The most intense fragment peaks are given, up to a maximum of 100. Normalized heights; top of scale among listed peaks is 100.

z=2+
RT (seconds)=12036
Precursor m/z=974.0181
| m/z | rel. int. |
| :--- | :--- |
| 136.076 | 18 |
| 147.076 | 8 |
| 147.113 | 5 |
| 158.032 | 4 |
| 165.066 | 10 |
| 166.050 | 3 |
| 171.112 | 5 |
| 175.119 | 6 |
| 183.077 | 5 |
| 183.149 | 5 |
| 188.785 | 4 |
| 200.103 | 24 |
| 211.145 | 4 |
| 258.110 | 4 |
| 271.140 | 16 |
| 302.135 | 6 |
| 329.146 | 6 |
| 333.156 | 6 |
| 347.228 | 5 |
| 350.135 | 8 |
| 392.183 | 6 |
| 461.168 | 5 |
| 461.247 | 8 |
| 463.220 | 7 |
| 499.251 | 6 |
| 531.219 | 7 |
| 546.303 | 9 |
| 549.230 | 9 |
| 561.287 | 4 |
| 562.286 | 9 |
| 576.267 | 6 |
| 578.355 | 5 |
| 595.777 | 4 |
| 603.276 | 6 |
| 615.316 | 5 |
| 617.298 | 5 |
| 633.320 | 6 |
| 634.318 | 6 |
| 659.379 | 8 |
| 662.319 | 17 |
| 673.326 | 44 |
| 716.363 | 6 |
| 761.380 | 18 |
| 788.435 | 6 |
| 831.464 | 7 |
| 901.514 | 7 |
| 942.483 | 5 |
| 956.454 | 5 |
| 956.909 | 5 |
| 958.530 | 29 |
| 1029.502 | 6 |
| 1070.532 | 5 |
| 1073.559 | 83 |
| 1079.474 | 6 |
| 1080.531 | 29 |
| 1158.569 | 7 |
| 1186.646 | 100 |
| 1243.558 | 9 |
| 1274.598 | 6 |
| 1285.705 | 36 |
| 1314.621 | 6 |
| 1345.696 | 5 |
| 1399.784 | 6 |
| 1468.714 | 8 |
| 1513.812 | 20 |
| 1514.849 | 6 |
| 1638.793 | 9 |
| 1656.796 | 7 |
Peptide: AQAYDLVLN[Deamidated]GLELGGGSLR (99%)
Chemical formula: C85H139N23O29
Monoisotopic mass: 1946.0109 Da
Share of listed intensity explained: 59%
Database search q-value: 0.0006
Order not fixed by the main ion series: A1-Q2, G14-L18
Matched peaks:
136.076,immonium Y
171.112,int GL
175.119,y1
183.077,b2-NH3
200.103,b2
271.140,b3
350.135,int AYD
392.183,int YDL
463.220,int AYDL
531.219,b5-H2O
546.303,y6
549.230,b5
634.318,a6
659.379,y7
662.319,b6
761.380,b7
788.435,y8
901.514,y9
958.530,y10
1029.502,b10-NH3
1073.559,y11
1186.646,y12
1285.705,y13
1513.812,y15

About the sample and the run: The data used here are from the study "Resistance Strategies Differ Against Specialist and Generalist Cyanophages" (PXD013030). Conditions of this sample: organism: Synechococcus; treatment: cyanophage infection. The digest was prepared with trypsin. Instrument: Q Exactive; fragmentation: HCD.